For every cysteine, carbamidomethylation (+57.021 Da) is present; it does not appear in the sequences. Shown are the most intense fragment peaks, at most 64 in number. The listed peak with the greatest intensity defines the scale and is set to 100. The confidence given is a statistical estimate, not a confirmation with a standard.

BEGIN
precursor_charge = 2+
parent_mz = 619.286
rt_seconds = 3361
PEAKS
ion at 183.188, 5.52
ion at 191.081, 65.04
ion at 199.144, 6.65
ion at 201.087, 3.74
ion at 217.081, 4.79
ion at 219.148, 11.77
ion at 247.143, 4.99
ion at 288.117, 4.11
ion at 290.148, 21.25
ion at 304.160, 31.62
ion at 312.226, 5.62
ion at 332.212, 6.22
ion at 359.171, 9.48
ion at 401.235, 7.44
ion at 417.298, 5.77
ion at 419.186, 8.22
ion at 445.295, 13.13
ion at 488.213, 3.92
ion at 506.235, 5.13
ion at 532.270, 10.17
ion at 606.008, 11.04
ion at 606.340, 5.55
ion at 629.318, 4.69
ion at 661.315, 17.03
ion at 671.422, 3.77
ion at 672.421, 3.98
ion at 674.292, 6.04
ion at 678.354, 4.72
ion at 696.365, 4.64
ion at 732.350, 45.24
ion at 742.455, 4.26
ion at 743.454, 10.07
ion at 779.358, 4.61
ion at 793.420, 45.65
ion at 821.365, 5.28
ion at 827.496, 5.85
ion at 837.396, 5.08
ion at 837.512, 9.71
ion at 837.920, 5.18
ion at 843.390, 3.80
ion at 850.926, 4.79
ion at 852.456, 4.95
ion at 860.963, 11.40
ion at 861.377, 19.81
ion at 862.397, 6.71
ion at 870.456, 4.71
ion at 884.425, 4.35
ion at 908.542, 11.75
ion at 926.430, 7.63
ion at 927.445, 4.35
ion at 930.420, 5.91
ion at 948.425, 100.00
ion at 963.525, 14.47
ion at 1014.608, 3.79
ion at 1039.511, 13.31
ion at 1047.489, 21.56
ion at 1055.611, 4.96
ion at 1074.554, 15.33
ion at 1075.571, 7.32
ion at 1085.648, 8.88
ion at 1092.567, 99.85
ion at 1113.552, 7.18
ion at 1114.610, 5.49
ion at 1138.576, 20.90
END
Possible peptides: {"[Carbamyl]-FVSEAELDER": 0.99}
Monoisotopic mass: 1236.5622 Da | Matched intensity: 42% | Bonds covered: 7 of 9 | Source protein: PSME3-interacting protein (PSME3IP1, Q9GZU8) | Position in protein: 15-24 | Organism: Homo sapiens
Peak annotations: 948.425: y8, 191.081: b1, 732.350: y6, 304.160: y2, 1047.489: y9, 290.148: b2, 661.315: y5, 532.270: y4, 359.171: b3-H2O, 419.186: y3, 930.420: y8-H2O, 217.081: internal SE, 288.117: internal SEA, 488.213: b4-H2O, 843.390: y7-H2O, 201.087: internal EA

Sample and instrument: The sample material stems from Homo sapiens. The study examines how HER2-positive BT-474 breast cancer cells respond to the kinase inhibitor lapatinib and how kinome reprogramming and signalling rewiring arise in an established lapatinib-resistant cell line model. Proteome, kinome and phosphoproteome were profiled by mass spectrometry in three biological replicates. BT-474 cell lysates digested; full proteome fractionated by hydrophilic strong anion exchange (24 fractions) and phosphopeptides enriched and fractionated (4 fractions); LC-MS/MS on a Q Exactive. Recorded for this sample: strain: BT-474; material: cultured breast cancer cells; extract: full proteome, hydrophilic strong anion exchange fractionation; fraction: 21. Cleavage enzyme: trypsin. Fragmentation used: HCD.